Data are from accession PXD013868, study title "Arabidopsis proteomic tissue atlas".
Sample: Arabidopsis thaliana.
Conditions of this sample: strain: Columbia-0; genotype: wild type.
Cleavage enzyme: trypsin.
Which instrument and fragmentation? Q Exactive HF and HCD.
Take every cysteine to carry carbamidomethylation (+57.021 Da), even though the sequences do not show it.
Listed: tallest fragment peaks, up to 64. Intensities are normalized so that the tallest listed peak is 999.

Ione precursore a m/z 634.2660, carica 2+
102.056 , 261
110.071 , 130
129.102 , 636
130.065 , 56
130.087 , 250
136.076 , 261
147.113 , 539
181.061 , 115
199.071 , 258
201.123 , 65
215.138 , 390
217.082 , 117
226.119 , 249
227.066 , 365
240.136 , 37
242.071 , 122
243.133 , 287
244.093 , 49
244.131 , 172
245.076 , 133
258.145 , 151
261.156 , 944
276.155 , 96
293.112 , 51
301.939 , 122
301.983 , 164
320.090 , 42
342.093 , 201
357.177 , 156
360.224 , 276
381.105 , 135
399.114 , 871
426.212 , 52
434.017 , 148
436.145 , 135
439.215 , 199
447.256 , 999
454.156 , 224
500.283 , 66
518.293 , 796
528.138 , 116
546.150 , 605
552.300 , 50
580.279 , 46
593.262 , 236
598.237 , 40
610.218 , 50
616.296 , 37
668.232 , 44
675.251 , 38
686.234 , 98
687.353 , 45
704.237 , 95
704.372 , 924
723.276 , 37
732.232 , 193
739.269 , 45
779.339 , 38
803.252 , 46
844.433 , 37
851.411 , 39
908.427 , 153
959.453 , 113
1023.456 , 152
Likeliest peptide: EDDGM[+15.9949]WASVNK - 0.99
Mods: oxidation on M5
Formula: C52H78N14O21S
Monoisotopic mass: 1266.5187 Da
Precursor mass error: -1.0 ppm
Matched intensity: 67%
Cleavages seen: 9 of 10
Assignments:
a1 102.056
y1-18 129.102
y1-17 130.087
y1 147.113
a2 217.082
b2-18 227.066
internal ASV-18 240.136
y2-17 244.131
b2 245.076
internal ASV 258.145
y2 261.156
internal DGM[+15.9949] 320.090
b3-18 342.093
y3 360.224
b4-18 399.114
y7^2 426.212
y4 447.256
y5-18 500.283
y5 518.293
b5-18 546.150
y6 704.372
b6-18 732.232
y8-64 844.433
y7 851.411
y8 908.427
y9-64 959.453
y9 1023.456